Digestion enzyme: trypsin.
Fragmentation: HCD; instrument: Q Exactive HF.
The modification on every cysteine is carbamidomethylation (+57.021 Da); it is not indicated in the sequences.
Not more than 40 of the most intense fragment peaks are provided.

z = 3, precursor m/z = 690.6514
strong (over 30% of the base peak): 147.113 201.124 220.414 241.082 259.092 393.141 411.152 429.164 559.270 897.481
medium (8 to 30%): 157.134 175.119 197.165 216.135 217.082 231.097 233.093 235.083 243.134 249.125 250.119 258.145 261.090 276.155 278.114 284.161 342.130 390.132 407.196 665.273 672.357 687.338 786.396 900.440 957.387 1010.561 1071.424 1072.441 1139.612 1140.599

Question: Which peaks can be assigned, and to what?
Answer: 147.11 (y1); 216.14 (b2); 258.15 (y2-18); 276.16 (y2); 390.13 (int. EEM); 407.20 (y3); 559.27 (b5); 665.27 (y5); 672.36 (b6); 786.40 (b7); 900.44 (b8); 957.39 (y7); 1071.42 (y8)

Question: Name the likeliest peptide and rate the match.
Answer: SKDLDINNVNYEEEMEK (confidence 99%)

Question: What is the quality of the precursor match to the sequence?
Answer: The computed m/z is 690.6492; the error is therefore +3.1 ppm.

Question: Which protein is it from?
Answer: Rhoptry neck protein 3 (PF3D7_1252100, Q8I4R5), residues 664 to 680.